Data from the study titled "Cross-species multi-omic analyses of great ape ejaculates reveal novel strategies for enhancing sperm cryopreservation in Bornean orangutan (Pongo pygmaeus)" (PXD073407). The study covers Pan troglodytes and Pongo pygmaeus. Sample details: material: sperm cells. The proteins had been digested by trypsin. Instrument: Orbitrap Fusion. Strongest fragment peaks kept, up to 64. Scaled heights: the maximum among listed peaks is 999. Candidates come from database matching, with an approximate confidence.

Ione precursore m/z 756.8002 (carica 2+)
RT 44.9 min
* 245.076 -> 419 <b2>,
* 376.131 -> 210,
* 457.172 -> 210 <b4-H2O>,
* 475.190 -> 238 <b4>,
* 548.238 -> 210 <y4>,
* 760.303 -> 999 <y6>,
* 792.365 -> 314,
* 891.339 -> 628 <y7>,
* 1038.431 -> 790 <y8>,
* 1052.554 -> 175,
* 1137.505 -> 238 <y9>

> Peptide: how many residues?
12 residues long.

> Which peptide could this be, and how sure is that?
EDMVFMPDEDER
Estimated confidence: firm

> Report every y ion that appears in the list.
y4, y6, y7, y8 and y9.